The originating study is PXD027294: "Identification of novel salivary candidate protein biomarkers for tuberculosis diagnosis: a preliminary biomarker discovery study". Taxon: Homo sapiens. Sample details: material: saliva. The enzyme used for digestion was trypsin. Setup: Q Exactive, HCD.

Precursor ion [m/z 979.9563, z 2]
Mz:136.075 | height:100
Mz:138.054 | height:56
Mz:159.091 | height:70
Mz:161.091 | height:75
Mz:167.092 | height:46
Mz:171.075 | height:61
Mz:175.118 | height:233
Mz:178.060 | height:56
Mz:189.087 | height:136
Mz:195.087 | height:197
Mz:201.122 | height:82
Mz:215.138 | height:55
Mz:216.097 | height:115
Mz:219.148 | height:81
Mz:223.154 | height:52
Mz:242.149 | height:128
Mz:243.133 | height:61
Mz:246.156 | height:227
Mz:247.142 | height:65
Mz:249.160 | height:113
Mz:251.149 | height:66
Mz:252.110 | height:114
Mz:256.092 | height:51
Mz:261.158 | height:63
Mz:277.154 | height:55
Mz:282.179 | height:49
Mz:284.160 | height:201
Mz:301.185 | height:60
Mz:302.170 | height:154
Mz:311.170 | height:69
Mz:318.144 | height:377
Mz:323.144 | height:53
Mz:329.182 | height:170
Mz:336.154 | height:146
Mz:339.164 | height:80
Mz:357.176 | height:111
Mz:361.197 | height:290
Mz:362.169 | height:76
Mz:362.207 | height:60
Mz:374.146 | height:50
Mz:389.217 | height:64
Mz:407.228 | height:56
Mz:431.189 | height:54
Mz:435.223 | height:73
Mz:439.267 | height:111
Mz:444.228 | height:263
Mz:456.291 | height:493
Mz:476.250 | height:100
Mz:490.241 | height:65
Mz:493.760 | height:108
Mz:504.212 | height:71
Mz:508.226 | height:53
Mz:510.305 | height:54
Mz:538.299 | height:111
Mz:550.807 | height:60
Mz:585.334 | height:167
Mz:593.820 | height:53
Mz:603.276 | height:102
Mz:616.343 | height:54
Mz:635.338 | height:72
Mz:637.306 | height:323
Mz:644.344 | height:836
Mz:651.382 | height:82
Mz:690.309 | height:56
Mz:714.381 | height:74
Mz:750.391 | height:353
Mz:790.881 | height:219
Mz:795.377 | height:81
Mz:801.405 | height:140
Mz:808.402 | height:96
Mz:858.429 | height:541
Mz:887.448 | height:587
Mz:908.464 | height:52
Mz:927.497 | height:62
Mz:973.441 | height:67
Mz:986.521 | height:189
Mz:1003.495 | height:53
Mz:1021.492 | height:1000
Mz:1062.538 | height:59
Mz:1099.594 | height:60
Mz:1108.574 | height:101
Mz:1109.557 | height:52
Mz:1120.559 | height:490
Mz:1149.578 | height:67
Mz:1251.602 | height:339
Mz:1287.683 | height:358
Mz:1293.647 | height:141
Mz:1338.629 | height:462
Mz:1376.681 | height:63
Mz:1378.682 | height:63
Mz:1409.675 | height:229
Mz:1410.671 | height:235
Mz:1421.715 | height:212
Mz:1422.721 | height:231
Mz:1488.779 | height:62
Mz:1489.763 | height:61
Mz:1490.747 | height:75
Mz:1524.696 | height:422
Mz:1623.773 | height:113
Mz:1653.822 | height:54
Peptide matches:
1. TSFVDASMVYGSEEPLAR (confidence 99%)
Theoretical neutral mass: 1957.9091 Da | Matched intensity: 44% | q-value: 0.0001 | Species: Homo sapiens | Order taken from the database: T1-S2, P15-L16
Assignments: imm(Y) 136.075 | a(2) 161.091 | b(2)-18 171.075 | y(1) 175.118 | b(2) 189.087 | internal FV-28 219.148 | y(2) 246.156 | internal FV 247.142 | internal PLA 282.179 | b(3)-18 318.144 | b(3) 336.154 | internal FVD 362.169 | a(4) 407.228 | b(4) 435.223 | y(4)-17 439.267 | y(4) 456.291 | y(5) 585.334 | b(6)-18 603.276 | b(7)-18 690.309 | y(6) 714.381 | y(7) 801.405 | y(8) 858.429 | y(9) 1021.492 | y(10) 1120.559 | y(11) 1251.602 | y(12) 1338.629 | y(13) 1409.675 | y(13) M+1 1410.671 | y(14) 1524.696 | y(15) 1623.773